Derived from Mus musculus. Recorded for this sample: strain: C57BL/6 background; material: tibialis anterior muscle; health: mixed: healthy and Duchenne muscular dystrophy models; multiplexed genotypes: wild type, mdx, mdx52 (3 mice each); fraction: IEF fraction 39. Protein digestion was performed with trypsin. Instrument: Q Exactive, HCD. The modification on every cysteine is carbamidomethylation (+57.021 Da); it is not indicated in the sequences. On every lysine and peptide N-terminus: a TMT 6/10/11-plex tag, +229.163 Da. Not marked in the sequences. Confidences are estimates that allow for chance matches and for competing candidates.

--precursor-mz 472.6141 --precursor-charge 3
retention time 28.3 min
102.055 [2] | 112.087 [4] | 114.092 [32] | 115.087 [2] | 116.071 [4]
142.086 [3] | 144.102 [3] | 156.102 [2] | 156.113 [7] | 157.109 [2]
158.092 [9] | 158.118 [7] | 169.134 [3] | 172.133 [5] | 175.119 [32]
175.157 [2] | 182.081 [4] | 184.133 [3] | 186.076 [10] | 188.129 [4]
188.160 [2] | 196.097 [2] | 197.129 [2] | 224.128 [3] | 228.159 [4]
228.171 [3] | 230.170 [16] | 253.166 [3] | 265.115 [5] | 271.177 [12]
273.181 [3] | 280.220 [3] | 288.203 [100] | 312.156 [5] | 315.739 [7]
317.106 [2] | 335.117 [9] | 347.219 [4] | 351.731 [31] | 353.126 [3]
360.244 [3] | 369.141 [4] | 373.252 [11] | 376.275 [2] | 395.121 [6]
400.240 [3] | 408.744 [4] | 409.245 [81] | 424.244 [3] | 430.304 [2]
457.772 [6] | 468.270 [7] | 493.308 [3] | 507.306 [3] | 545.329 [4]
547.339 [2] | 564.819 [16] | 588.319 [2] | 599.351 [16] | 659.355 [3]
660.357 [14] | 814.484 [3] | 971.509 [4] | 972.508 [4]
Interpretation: KDDPVDLR - very high
Modifications: only the fixed ones
Molecular formula: C56[13C]8H108N14[15N]2O19
Mass error: +1.3 ppm
Explained intensity: 60%
Backbone bonds with an ion: 6 of 7
Residues the ladder does not order: K1-D2
Peak identities: 112.087 is imm R-NH3; 157.109 is y1-H2O; 158.092 is y1-NH3; 169.134 is int. PV-CO; 175.119 is y1; 197.129 is int. PV; 230.170 is intact tag; 271.177 is y2-NH3; 288.203 is y2; 312.156 is int. DPV; 351.731 is b2++; 400.240 is b3-H2O++; 409.245 is b3++; 457.772 is b4++; 507.306 is b5++; 564.819 is b6++; 599.351 is y5